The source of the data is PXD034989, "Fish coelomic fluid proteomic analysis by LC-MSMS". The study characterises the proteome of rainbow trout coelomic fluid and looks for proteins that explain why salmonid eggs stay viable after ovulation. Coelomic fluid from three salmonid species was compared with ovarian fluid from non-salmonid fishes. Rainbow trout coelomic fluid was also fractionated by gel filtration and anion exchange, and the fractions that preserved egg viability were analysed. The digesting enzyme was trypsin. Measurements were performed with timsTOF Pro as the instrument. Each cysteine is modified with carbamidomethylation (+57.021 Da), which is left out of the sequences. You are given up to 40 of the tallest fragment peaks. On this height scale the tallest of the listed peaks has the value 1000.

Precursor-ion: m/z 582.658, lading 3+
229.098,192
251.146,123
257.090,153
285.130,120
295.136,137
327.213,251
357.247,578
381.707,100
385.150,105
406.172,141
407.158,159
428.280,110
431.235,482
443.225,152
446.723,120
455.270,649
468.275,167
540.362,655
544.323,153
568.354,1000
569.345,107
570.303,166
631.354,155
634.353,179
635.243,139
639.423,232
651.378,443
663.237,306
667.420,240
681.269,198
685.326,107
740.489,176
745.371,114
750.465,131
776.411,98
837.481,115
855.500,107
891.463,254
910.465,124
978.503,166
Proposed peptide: RGIQIVTSPYSIHFK, probability 99%
PTMs: none | Monoisotopic mass: 1744.9624 Da | Order not shown by the fragments: R1-I3, P9-Y10, H13-K15
Peak labels:
229.098,192 <unknown>
251.146,123 <int. IH>
257.090,153 <unknown>
285.130,120 <unknown>
295.136,137 <unknown>
327.213,251 <b3>
357.247,578 <unknown>
381.707,100 <unknown>
385.150,105 <unknown>
406.172,141 <unknown>
407.158,159 <unknown>
428.280,110 <unknown>
431.235,482 <y3>
443.225,152 <unknown>
446.723,120 <unknown>
455.270,649 <b4>
468.275,167 <b9-NH3++>
540.362,655 <a5>
544.323,153 <y4>
568.354,1000 <b5>
569.345,107 <unknown>
570.303,166 <unknown>
631.354,155 <y5>
634.353,179 <unknown>
635.243,139 <unknown>
639.423,232 <a6>
651.378,443 <unknown>
663.237,306 <unknown>
667.420,240 <b6>
681.269,198 <unknown>
685.326,107 <unknown>
740.489,176 <unknown>
745.371,114 <unknown>
750.465,131 <b7-H2O>
776.411,98 <y6-H2O>
837.481,115 <b8-H2O>
855.500,107 <b8>
891.463,254 <y7>
910.465,124 <unknown>
978.503,166 <y8>